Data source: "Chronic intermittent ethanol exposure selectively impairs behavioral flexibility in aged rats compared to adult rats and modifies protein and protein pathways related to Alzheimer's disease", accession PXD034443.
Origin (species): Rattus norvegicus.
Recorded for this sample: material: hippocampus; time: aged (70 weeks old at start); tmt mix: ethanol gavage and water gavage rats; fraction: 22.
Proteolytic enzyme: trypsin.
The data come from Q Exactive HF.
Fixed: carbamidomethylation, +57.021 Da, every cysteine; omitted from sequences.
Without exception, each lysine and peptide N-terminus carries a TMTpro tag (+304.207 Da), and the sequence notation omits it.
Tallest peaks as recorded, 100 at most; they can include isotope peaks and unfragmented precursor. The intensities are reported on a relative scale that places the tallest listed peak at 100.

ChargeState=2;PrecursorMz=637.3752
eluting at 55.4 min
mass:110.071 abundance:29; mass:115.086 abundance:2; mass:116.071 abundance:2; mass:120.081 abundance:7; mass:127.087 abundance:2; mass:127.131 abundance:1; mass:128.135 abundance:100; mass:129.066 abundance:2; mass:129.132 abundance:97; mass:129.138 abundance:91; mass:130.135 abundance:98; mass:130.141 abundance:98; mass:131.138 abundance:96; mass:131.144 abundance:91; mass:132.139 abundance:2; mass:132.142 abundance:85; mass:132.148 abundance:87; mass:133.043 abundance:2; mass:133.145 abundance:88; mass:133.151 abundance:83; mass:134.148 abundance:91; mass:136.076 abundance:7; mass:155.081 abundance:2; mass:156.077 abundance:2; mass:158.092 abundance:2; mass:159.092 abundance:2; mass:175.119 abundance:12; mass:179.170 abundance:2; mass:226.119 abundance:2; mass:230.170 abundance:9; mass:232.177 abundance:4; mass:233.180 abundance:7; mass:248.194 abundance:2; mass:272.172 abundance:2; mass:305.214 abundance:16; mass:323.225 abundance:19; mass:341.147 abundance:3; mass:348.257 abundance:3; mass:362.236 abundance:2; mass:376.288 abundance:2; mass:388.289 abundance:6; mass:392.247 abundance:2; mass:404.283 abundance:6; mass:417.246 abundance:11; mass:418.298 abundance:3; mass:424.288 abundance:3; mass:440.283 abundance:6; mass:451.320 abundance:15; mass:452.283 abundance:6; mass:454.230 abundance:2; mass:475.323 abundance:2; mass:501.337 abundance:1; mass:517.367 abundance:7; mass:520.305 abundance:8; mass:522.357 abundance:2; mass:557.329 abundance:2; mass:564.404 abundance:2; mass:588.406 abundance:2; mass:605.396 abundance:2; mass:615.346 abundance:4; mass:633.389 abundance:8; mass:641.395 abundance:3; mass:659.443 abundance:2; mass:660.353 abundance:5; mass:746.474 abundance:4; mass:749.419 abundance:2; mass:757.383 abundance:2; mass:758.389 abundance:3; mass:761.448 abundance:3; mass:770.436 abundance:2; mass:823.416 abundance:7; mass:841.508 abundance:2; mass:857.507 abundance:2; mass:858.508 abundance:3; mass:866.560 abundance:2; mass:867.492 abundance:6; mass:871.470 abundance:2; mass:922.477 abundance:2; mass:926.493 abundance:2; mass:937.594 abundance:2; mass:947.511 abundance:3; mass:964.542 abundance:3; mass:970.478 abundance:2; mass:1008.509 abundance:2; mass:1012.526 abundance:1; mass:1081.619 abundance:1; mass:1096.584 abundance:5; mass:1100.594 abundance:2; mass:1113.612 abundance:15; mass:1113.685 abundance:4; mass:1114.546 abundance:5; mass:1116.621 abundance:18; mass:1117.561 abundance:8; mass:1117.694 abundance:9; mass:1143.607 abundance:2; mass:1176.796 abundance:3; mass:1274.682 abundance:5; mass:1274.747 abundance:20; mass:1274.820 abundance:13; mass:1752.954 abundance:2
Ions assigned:
y1 175.119
y3 417.246
y6 757.383
b1 404.283
b2 517.367
b5 857.507
y1-17 158.092
b7-18 1081.619
a1 376.288
intact tag 305.214
reporter 127.131
reporter 128.135
reporter 129.132
reporter 129.138
reporter 130.135
reporter 130.141
reporter 131.138
reporter 131.144
reporter 132.139
reporter 132.142
reporter 132.148
reporter 133.145
reporter 133.151
reporter 134.148
Best hit: VLPQDLER
ID confidence: 0.90
Alternatives: none found
Modified residues: only the fixed ones; Formula: C50[13C]7H97N13[15N]2O17; Error: -0.3 ppm; Bonds covered: 4 of 7; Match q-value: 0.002; Protein match: Surfeit 6 (Surf6, Q5BJZ4); Protein positions: 343-350; Order not fixed by the main ion series: P3-D5, L6-E7